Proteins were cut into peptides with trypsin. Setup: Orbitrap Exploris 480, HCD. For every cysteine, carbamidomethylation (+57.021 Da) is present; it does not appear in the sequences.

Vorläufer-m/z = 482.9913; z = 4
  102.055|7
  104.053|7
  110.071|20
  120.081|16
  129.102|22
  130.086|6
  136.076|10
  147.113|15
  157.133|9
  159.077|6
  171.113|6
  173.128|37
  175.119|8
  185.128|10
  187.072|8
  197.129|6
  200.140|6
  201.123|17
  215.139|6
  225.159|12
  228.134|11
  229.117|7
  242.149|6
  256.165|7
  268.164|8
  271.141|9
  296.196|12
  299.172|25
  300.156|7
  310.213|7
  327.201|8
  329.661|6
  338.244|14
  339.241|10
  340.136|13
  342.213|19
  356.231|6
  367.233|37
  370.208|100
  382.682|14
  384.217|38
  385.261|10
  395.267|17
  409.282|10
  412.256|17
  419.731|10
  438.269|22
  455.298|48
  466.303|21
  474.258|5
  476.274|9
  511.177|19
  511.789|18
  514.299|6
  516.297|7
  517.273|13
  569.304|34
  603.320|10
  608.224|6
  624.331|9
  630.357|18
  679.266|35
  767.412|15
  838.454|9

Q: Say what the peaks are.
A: imm(E) (102.055), imm(H) (110.071), y1-H2O (129.102), y1-NH3 (130.086), y1 (147.113), y2-H2O (200.140), y2-NH3 (201.123), ALA internal (256.165), LAN internal (299.172), IDA internal (300.156), b6(2+) (340.136), y7(2+) (384.217), y8(2+) (419.731), y9(2+) (476.274), HEED internal (511.177), y10(2+) (511.789), y5 (517.273), y11(2+) (569.304), y6 (630.357), b6 (679.266), y7 (767.412), y8 (838.454)

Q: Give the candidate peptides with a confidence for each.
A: APHEEDIDALAHLANNAK
Conf.: confident

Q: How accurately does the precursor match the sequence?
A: Expected m/z 482.9920; deviation -1.4 ppm.

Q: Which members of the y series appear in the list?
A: y1, y5, y6, y7, y8, y9, y10 and y11.